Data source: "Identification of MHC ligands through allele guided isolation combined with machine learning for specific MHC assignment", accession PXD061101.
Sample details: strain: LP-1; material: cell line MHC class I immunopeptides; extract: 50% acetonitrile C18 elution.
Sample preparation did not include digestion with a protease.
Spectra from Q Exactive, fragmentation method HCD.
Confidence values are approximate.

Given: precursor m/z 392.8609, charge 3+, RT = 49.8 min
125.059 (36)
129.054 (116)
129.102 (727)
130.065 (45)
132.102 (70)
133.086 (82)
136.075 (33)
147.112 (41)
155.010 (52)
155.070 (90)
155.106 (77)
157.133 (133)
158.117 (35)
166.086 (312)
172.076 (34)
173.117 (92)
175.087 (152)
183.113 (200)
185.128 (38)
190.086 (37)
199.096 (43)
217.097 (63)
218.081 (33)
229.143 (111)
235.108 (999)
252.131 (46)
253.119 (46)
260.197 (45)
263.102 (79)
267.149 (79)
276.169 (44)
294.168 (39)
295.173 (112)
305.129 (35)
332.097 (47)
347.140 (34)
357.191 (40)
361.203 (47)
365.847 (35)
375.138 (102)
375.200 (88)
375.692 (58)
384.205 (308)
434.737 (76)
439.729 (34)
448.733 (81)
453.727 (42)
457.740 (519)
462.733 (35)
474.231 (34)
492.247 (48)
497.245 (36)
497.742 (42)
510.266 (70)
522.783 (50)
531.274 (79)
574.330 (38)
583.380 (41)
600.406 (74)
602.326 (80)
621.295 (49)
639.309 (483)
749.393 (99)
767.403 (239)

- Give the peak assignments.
  166.086 [y1 +F]; 253.119 [y2 +S]; 510.266 [y4 +RT]; 639.309 [y5 +E]; 767.403 [y6 +K]; 384.205 [y6^2+]; 457.740 [y7^2+ +F]; 531.274 [y8^2+ +F]; 263.102 [b2 +DF]; 462.733 [b7^2+]; 621.295 [y5-H2O]; 749.393 [y6-H2O]; 375.200 [y6-H2O^2+]; 375.692 [y6-NH3^2+]; 448.733 [y7-H2O^2+]; 453.727 [b7-H2O^2+]; 497.245 [b8-H2O^2+]; 235.108 [a2]; 276.169 [int FK]; 474.231 [int ERTS]; 497.742 [b8-H2O^2+ 13C]

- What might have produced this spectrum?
    DFFKERTSF	99%

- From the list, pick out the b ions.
  b2 and b7.

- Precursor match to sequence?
  Calculated m/z: 392.8610; error: -0.2 ppm.

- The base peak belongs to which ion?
  The ion at m/z 235.108 is a2, corresponding to the first 2 residues (DF), charge 1+, minus CO.

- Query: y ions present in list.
  y1, y2, y4, y5, y6, y7 and y8.